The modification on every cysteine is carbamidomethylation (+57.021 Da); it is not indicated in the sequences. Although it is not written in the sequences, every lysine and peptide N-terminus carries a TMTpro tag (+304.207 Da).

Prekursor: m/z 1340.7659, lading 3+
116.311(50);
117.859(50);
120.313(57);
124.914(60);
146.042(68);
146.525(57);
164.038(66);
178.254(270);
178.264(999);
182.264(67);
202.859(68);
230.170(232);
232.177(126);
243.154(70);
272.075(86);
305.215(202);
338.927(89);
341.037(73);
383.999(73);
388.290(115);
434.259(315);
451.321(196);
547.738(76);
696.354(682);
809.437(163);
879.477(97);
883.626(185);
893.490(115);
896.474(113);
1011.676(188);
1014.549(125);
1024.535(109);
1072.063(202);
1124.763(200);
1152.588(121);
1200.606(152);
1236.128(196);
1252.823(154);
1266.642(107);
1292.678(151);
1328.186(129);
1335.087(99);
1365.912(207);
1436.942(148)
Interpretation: EFDISQQNSKIEDEQALALQLQKK (confident)
Molecular formula: C153[13C]28H299N37[15N]8O55; Backbone bonds with an ion: 19 of 23; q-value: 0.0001; Protein match: Myosin-6 (Myh6, Q02566); Location: 1086-1109; Organism: Mus musculus
Annotation: b3 696.354; b1 434.259; y6 1365.912; cleaved tag 305.215; b13++ 1072.063; y4 1124.763; y1 451.321; b16++ 1236.128; y3 1011.676; y2 883.626; b4 809.437; y5 1252.823; b15++ 1200.606; b17++ 1292.678; y7 1436.942; b18++ 1328.186; b12++ 1014.549; b7 1152.588; b10++ 893.490; b5 896.474; b6 1024.535; b8 1266.642; prec-NH3+++ 1335.087

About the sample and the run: In terms of species, the sample is from Mus musculus. Experimental condition: material: heart. Proteins were subjected to digestion with trypsin. Run on Orbitrap Fusion Lumos, fragmented with HCD.